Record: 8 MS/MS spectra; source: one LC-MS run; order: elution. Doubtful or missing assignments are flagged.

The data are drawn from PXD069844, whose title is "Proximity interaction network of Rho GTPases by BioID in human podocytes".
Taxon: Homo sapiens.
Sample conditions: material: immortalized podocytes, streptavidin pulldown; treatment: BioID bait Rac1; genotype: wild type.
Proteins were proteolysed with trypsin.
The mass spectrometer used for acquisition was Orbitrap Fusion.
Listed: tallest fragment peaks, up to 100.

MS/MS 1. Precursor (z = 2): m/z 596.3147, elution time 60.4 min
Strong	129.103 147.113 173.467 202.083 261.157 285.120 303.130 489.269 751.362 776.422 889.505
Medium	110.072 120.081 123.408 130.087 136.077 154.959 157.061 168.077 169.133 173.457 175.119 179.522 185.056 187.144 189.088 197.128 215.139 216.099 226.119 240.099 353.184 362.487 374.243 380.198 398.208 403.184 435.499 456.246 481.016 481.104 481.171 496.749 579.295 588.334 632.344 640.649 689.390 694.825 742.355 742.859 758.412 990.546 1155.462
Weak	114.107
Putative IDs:
1. SNTISTVDLNK (prob. 0.99)
Calculated monoisotopic mass: 1190.6143 Da
Fragment ions:
m/z 129.103: y1-18
m/z 130.087: y1-17
m/z 147.113: y1
m/z 185.056: b2-17
m/z 187.144: internal TI-28
m/z 189.088: internal ST
m/z 197.128: internal TI-18
m/z 202.083: b2
m/z 215.139: internal TI
m/z 216.099: internal NT
m/z 261.157: y2
m/z 285.120: b3-18
m/z 303.130: b3
m/z 374.243: y3
m/z 380.198: y7-17^2
m/z 398.208: b4-18
m/z 403.184: internal STVD
m/z 489.269: y4
m/z 588.334: y5
m/z 689.390: y6
m/z 758.412: y7-18
m/z 776.422: y7
m/z 889.505: y8
m/z 990.546: y9

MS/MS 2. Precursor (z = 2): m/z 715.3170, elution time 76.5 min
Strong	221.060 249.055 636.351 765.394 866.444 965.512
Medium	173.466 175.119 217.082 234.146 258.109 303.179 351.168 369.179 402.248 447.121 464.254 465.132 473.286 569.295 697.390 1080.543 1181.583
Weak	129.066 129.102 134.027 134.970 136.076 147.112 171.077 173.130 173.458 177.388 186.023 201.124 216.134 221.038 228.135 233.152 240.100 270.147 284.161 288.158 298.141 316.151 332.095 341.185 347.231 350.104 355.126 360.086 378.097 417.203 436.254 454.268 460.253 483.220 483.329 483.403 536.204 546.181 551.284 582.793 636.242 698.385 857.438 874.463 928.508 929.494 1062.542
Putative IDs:
1. SC(cm)TDVTEYAVQR (prob. 0.99)
Calculated monoisotopic mass: 1428.6191 Da
Fragment ions:
m/z 136.076: imm Y
m/z 173.130: internal VT-28
m/z 175.119: y1
m/z 201.124: internal VT
m/z 217.082: internal TD
m/z 221.060: a2
m/z 228.135: internal VQ
m/z 249.055: b2
m/z 298.141: internal TDV-18
m/z 303.179: y2
m/z 316.151: internal TDV
m/z 332.095: b3-18
m/z 350.104: b3
m/z 360.086: internal C(cm)TD-18
m/z 378.097: internal C(cm)TD
m/z 402.248: y3
m/z 417.203: internal TDVT
m/z 447.121: b4-18
m/z 465.132: b4
m/z 473.286: y4
m/z 636.351: y5
m/z 765.394: y6
m/z 866.444: y7
m/z 965.512: y8
m/z 1080.543: y9
m/z 1181.583: y10

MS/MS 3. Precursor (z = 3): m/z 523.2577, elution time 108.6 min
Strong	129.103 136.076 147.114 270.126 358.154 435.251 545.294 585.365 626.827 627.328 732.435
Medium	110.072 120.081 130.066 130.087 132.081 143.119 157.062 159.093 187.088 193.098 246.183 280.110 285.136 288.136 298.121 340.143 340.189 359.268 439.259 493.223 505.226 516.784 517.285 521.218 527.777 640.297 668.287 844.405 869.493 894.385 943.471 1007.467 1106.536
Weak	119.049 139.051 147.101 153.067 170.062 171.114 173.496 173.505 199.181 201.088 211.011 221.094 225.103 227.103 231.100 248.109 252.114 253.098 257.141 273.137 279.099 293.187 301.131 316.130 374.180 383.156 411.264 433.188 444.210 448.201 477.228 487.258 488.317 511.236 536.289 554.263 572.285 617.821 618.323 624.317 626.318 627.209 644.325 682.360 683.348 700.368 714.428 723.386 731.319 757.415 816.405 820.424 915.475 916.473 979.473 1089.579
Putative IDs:
1. EWYGYHFPELVK (prob. 0.99)
Calculated monoisotopic mass: 1566.7507 Da
Fragment ions:
m/z 110.072: imm H
m/z 120.081: imm F
m/z 129.103: y1-18
m/z 130.087: y1-17
m/z 136.076: imm Y
m/z 147.114: y1
m/z 159.093: imm W
m/z 193.098: internal YG-28
m/z 221.094: internal YG
m/z 227.103: internal PE
m/z 246.183: y2
m/z 257.141: internal HF-28
m/z 273.137: internal YH-28
m/z 285.136: internal HF
m/z 288.136: a2
m/z 293.187: y5^2
m/z 298.121: b2-18
m/z 301.131: internal YH
m/z 316.130: b2
m/z 340.189: internal PEL
m/z 358.154: internal GYH
m/z 359.268: y3
m/z 435.251: y7^2
m/z 439.259: internal PELV
m/z 448.201: internal YHF
m/z 487.258: internal FPEL
m/z 505.226: internal GYHF
m/z 511.236: internal HFPE
m/z 516.784: y8^2
m/z 517.285: y8^2 iso1
m/z 521.218: internal YGYH
m/z 536.289: y9-18^2
m/z 545.294: y9^2
m/z 585.365: y5
m/z 617.821: y10-18^2
m/z 618.323: y10-18^2 iso1
m/z 626.827: y10^2
m/z 627.328: y10^2 iso1
m/z 714.428: y6-18
m/z 732.435: y6
m/z 869.493: y7
m/z 1089.579: y9

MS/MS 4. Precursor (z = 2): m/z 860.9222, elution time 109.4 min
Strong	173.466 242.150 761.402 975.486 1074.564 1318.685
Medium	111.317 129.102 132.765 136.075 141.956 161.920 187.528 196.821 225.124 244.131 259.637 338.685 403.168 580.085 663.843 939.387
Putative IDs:
1. LQC(cm)PFVDVPAGTYPR (prob. 0.90)
Calculated monoisotopic mass: 1719.8290 Da
Fragment ions:
m/z 136.075: imm Y
m/z 225.124: b2-17
m/z 242.150: b2
m/z 403.168: b3
m/z 761.402: y7
m/z 975.486: y9
m/z 1074.564: y10
m/z 1318.685: y12

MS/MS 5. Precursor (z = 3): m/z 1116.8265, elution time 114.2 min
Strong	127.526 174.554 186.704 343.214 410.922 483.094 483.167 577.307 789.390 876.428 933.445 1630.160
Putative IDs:
1. ILAPGEEENLEFEEDEEEGGAGAGSPDSFPAR (prob. 0.60)
Fragment ions:
m/z 343.214: y3
m/z 577.307: y5
m/z 789.390: y7
m/z 876.428: y8
m/z 933.445: y9

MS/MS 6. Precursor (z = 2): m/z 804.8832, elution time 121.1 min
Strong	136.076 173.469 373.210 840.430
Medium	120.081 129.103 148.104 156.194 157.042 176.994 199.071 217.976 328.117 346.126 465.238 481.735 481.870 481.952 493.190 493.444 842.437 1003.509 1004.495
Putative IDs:
1. DTEFIYPSPWPEK (prob. 0.90)
Calculated monoisotopic mass: 1607.7508 Da
Fragment ions:
m/z 120.081: imm F
m/z 129.103: y1-18
m/z 136.076: imm Y
m/z 199.071: b2-18
m/z 328.117: b3-18
m/z 346.126: b3
m/z 373.210: y3
m/z 493.190: b4
m/z 840.430: y7

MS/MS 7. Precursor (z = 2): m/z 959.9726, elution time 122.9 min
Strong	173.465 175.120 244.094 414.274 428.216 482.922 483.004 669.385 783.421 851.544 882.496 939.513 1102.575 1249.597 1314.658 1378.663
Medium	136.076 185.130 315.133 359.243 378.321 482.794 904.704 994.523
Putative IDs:
1. IAQDLEM(ox)YGVNYFAIR (prob. 0.99)
Calculated monoisotopic mass: 1917.9295 Da
Fragment ions:
m/z 136.076: imm Y
m/z 175.120: y1
m/z 185.130: b2
m/z 244.094: internal QD
m/z 315.133: internal AQD
m/z 359.243: y3
m/z 428.216: b4
m/z 669.385: y5
m/z 783.421: y6
m/z 882.496: y7
m/z 939.513: y8
m/z 1102.575: y9
m/z 1249.597: y10
m/z 1314.658: y11-64
m/z 1378.663: y11

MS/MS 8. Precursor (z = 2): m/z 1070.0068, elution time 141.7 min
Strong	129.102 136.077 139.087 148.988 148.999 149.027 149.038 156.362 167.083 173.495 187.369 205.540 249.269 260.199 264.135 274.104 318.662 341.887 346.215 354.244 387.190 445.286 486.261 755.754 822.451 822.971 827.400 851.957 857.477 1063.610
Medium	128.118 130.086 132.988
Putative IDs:
1. GDTLVLGDM(ox)DGNLNFWDLK (prob. 0.60)
Fragment ions:
m/z 129.102: y1-18
m/z 130.086: y1-17
m/z 260.199: y2
m/z 274.104: b3
m/z 387.190: b4
m/z 486.261: b5